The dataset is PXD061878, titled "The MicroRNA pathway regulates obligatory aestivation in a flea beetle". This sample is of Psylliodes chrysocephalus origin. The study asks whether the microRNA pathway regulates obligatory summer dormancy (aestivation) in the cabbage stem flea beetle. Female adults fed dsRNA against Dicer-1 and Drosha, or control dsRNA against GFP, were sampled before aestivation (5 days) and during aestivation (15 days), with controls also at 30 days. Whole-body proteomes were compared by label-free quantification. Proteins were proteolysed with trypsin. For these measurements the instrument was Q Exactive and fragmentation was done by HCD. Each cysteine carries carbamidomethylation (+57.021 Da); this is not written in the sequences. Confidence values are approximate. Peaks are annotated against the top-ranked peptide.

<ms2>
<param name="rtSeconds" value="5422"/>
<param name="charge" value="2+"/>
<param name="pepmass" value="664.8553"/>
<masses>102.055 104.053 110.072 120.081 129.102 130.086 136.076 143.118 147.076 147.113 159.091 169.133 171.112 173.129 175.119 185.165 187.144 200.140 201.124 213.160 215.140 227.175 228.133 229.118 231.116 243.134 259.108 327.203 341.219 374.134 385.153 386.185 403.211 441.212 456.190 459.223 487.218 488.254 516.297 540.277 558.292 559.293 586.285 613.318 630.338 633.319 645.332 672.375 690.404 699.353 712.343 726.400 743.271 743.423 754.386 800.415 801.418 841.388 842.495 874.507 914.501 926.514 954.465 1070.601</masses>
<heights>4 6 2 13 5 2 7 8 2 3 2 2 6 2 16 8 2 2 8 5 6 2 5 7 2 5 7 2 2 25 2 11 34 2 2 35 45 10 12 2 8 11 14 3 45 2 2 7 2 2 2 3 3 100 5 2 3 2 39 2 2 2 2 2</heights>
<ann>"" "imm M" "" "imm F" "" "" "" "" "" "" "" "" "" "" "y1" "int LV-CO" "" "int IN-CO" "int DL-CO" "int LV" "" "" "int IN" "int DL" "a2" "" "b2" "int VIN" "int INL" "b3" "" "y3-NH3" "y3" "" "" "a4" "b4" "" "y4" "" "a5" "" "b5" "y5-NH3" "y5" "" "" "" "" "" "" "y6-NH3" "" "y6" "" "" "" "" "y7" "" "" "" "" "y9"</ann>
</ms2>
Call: (pyro)-QFDLVINLPMR (prob. 0.99)
Formula: C61H97N15O16S
Bond coverage: 8 of 10
Protein's organism: Psylliodes chrysocephalus
Observed mass: 1327.696 Da
Residues whose order the peaks leave open: Q1-F2, P9-M10